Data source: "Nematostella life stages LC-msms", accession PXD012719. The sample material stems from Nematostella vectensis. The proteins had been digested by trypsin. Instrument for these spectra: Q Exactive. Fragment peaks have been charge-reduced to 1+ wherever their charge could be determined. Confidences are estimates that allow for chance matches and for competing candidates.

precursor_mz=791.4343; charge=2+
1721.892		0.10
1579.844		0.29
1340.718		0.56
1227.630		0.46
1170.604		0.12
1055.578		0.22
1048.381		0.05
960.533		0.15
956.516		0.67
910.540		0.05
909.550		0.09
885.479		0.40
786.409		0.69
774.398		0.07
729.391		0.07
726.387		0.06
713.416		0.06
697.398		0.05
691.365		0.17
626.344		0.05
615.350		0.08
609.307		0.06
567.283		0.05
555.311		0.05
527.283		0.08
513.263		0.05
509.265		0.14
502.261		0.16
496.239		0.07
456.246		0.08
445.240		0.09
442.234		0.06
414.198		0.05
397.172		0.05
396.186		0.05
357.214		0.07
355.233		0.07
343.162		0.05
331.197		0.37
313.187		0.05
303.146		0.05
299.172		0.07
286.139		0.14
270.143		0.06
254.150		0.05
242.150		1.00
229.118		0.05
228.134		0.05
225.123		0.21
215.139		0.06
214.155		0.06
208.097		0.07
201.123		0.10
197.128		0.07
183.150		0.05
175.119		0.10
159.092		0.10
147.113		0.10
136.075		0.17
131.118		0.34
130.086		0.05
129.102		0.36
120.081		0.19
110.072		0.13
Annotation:
147.11	y1 +K
331.20	y3 +PS
445.24	y4 +N
502.26	y5 +G
615.35	y6 +L
729.39	y7 +N
786.41	y8 +G
885.48	y9 +V
956.52	y10 +A
1055.58	y11 +V
1170.60	y12 +D
1227.63	y13 +G
1340.72	y14 +L
242.15	b2 +LQ
355.23	b3 +L
527.28	b5 +GD
626.34	b6 +V
129.10	y1-H2O
130.09	y1-NH3
313.19	y3-H2O
225.12	b2-NH3
214.16	a2
228.13	int(NL)
286.14	int(LGD)
299.17	int(QLG)
343.16	int(GDVA)
414.20	int(QLGD)
Proposed sequence: LQLGDVAVGNLGNPSK, probability 99%
Theoretical neutral mass: 1580.8522 Da | Precursor mass error: +1.2 ppm | Explained intensity: 64% | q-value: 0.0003 | Measured neutral mass: 1580.854 Da | Order not fixed by the main ion series: L1-Q2, P14-S15